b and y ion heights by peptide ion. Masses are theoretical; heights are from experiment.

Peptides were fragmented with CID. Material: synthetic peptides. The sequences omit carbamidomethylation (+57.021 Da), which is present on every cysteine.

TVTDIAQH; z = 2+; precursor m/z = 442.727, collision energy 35
684.33 <100> "y6"
201.12 <29> "b2"
156.08 <11> "y1"
355.17 <8> "y3"
583.28 <8> "y5"
342.67 <5> "y6(2+)"
468.26 <4> "y4"
729.38 <4> "b7"
302.17 <3> "b3"
417.20 <3> "b4"
530.28 <3> "b5"
284.14 <1> "y2"
392.20 <1> "y7(2+)"
601.32 <1> "b6"

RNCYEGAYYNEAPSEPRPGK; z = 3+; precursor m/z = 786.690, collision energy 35
867.47 <100> "y8"
710.78 <47> "b11(2+)"
554.34 <30> "y5"
1014.41 <30> "b8"
938.51 <22> "y9"
434.24 <20> "y8(2+)"
851.35 <19> "b7"
1177.47 <15> "b9"
1491.60 <12> "b12"
770.42 <11> "y7"
746.30 <10> "b12(2+)"
1029.44 <10> "b17(2+)"
469.76 <9> "y9(2+)"
723.29 <9> "b5"
1067.55 <7> "y10"
1181.59 <7> "y11"
426.18 <6> "b7(2+)"
1420.56 <6> "b11"
646.26 <5> "b10(2+)"
902.87 <5> "b15(2+)"
507.71 <4> "b8(2+)"
591.30 <4> "y11(2+)"
594.25 <4> "b4"
672.83 <4> "y12(2+)"
683.38 <4> "y6"
589.24 <3> "b9(2+)"
754.36 <3> "y13(2+)"
780.31 <3> "b6"
818.39 <3> "y15(2+)"
1291.52 <3> "b10"
277.67 <2> "y5(2+)"
297.63 <2> "b4(2+)"
301.19 <2> "y3"
390.66 <1> "b6(2+)"
534.28 <1> "y10(2+)"
1344.65 <1> "y12"

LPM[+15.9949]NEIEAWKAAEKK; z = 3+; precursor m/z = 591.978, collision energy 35
782.40 <100> "y13(2+)"
830.92 <65> "y14(2+)"
708.88 <59> "y12(2+)"
546.32 <41> "y5"
750.36 <41> "b13(2+)"
843.39 <41> "b7"
466.27 <35> "y8(2+)"
530.79 <29> "y9(2+)"
714.35 <24> "b6"
651.86 <18> "y11(2+)"
674.42 <18> "y6"
430.75 <12> "y7(2+)"
475.29 <12> "y4"
601.27 <6> "b5"
650.32 <6> "b11(2+)"
814.41 <6> "b14(2+)"
914.43 <6> "b8"
1100.51 <6> "b9"

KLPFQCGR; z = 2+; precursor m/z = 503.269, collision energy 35
764.35 <100> "y6"
382.68 <44> "y6(2+)"
439.22 <29> "y7(2+)"
877.43 <24> "y7"
242.19 <9> "b2"
486.31 <5> "b4"
520.23 <5> "y4"
667.30 <4> "y5"
392.17 <2> "y3"
260.62 <1> "y4(2+)"
334.15 <1> "y5(2+)"

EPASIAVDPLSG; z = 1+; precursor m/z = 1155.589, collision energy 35
1080.56 <100> "b11"
783.39 <74> "b8"
993.53 <28> "b10"
668.36 <22> "b7"
658.34 <18> "y7"
488.24 <8> "y5"
858.46 <7> "y9"
373.21 <5> "y4"
498.26 <5> "b5"
569.29 <5> "b6"
587.30 <5> "y6"
1026.55 <5> "y11"
771.42 <4> "y8"
880.44 <3> "b9"
385.17 <2> "b4"
929.49 <2> "y10"

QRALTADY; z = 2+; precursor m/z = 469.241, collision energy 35
756.40 <100> "b7"
297.11 <76> "y2"
182.08 <65> "y1"
378.70 <65> "b7(2+)"
641.37 <61> "b6"
570.34 <26> "b5"
368.15 <14> "y3"
285.17 <10> "b2"
356.20 <10> "b3"
653.31 <9> "y6"
582.28 <4> "y5"
285.67 <2> "b5(2+)"
321.19 <2> "b6(2+)"

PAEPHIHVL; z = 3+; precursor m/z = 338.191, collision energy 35
391.70 <100> "b7(2+)"
358.22 <91> "y6(2+)"
441.24 <46> "b8(2+)"
298.14 <44> "b3"
323.17 <15> "b6(2+)"
169.10 <14> "b2"
458.26 <14> "y8(2+)"
132.10 <13> "y1"
231.17 <9> "y2"
481.31 <7> "y4"
266.63 <6> "b5(2+)"
309.69 <6> "y5(2+)"
645.34 <4> "b6"
368.23 <2> "y3"
618.37 <2> "y5"
532.25 <1> "b5"

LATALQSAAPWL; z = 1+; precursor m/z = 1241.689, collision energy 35
827.46 <100> "b9"
1110.59 <24> "b11"
756.43 <15> "b8"
598.36 <5> "b6"
685.39 <3> "b7"
772.40 <3> "y7"
924.51 <3> "b10"
415.23 <2> "y3"
885.48 <2> "y8"
1057.57 <2> "y10"
470.30 <1> "b5"
486.27 <1> "y4"
644.34 <1> "y6"

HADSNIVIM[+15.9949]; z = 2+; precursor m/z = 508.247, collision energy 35
737.36 <100> "b7"
850.44 <96> "b8"
279.14 <76> "y2"
638.29 <38> "b6"
166.05 <37> "y1"
378.21 <30> "y3"
425.72 <21> "b8(2+)"
491.29 <16> "y4"
369.18 <9> "b7(2+)"
411.16 <3> "b4"
525.21 <3> "b5"
324.13 <2> "b3"
692.36 <2> "y6"

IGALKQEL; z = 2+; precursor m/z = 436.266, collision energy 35
740.43 <100> "b7"
758.44 <98> "y7"
370.72 <92> "b7(2+)"
701.42 <76> "y6"
517.30 <62> "y4"
630.38 <48> "y5"
171.11 <40> "b2"
242.15 <38> "b3"
351.21 <30> "y6(2+)"
355.23 <28> "b4"
132.10 <24> "y1"
379.72 <22> "y7(2+)"
611.39 <22> "b6"
389.20 <10> "y3"
261.14 <8> "y2"
483.33 <8> "b5"
306.20 <2> "b6(2+)"

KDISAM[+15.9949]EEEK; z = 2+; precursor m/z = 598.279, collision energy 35
515.28 <100> "b5"
1067.46 <94> "y9"
839.35 <59> "y7"
681.28 <57> "y5"
952.43 <49> "y8"
920.40 <43> "b8"
1049.45 <27> "b9"
276.16 <24> "y2"
258.14 <18> "b5(2+)"
752.31 <18> "y6"
357.21 <16> "b3"
534.24 <16> "y4"
244.13 <14> "b2"
791.36 <10> "b7"
405.20 <8> "y3"
662.32 <8> "b6"
444.25 <6> "b4"
476.72 <6> "y8(2+)"
525.23 <6> "b9(2+)"
331.66 <2> "b6(2+)"

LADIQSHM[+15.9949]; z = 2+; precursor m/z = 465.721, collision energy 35
746.31 <100> "y6"
518.20 <38> "y4"
185.13 <35> "b2"
390.14 <30> "y3"
300.16 <29> "b3"
373.66 <22> "y6(2+)"
631.29 <20> "y5"
413.24 <17> "b4"
817.35 <14> "y7"
541.30 <13> "b5"
765.39 <9> "b7"
166.05 <8> "y1"
303.11 <7> "y2"
409.18 <5> "y7(2+)"
383.20 <2> "b7(2+)"
628.33 <2> "b6"

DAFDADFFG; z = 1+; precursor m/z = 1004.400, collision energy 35
929.37 <100> "b8"
782.30 <56> "b7"
635.23 <9> "b6"
520.20 <5> "b5"
449.17 <4> "b4"
818.34 <3> "y7"
889.37 <3> "y8"
671.27 <2> "y6"